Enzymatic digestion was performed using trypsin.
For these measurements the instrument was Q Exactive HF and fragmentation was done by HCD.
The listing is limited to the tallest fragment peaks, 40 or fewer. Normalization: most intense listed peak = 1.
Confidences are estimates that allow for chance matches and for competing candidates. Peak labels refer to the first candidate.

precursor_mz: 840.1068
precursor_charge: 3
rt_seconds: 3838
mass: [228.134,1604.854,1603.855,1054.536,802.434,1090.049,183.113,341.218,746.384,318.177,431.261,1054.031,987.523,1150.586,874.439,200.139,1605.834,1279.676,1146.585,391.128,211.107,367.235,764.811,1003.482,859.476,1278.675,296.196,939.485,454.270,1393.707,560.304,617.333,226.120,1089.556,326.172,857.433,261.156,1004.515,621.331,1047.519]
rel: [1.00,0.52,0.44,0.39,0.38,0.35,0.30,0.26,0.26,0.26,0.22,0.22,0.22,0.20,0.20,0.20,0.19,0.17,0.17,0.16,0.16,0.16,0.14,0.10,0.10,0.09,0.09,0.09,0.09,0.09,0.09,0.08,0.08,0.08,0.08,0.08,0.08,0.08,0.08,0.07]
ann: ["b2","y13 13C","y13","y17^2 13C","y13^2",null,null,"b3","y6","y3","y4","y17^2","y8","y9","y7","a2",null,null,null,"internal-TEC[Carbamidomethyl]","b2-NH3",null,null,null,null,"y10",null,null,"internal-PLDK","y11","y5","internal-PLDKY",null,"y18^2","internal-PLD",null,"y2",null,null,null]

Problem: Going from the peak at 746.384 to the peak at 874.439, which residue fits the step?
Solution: Difference 128.055, in line with glutamine (Q) (residue mass 128.059).

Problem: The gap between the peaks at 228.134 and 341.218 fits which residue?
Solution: The gap equals 113.084 and corresponds to leucine or isoleucine (L/I), which has a residue mass of 113.084.

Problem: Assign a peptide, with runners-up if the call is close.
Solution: LNLATEC[Carbamidomethyl]LPLDKYLQWEIGNK
Estimated confidence: high

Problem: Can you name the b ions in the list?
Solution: b2 and b3.

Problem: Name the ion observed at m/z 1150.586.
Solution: m/z 1150.586 corresponds to y9, i.e. the last 9 residues (YLQWEIGNK), charge 1+.

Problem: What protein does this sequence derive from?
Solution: tRNA methyltransferase 10 homolog C (TRMT10C, Q7L0Y3), residues 329 to 349.

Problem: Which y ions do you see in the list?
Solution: y2, y3, y4, y5, y6, y7, y8, y9, y10, y11, y13, y17 and y18.